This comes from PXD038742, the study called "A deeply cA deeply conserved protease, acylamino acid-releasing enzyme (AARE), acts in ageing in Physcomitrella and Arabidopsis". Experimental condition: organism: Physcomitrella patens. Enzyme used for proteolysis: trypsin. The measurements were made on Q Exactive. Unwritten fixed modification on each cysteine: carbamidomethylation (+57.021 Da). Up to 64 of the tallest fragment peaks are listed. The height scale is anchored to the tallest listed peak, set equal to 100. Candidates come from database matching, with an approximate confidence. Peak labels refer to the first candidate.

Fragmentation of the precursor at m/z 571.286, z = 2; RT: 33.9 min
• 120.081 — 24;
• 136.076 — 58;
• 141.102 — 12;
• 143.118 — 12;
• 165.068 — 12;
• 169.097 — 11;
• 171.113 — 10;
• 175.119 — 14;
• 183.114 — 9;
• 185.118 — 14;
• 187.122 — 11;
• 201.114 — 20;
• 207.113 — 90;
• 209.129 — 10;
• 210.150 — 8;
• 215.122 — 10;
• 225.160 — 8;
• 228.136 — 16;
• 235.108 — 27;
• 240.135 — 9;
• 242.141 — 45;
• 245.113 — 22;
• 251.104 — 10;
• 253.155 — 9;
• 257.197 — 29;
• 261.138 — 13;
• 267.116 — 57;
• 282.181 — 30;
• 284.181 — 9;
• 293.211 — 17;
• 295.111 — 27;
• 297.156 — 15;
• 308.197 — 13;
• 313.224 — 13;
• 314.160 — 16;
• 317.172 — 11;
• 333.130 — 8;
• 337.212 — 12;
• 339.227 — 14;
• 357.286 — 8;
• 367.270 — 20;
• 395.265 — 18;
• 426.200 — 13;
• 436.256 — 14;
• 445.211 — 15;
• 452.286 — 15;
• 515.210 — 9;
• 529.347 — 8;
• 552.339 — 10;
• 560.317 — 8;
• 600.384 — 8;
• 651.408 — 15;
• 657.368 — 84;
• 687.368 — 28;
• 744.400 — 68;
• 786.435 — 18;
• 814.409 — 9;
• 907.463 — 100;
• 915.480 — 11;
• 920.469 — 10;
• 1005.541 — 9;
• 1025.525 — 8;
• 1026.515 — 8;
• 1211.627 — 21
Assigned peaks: 175.119 (y1); 560.317 (y5); 657.368 (y6); 744.400 (y7); 907.463 (y8); 235.108 (b2); 207.113 (a2); 120.081 (immonium F); 136.076 (immonium Y)
Sequence: SFYSPNLGTR
P(correct): 99%
Chemical formula: C51H76N14O16 | Theoretical neutral mass: 1140.5564 Da | Explained intensity: 37% | Backbone bonds with an ion: 5 of 9 | Observed mass: 1140.557 Da | Order not shown by the fragments: S1-F2, N6-T9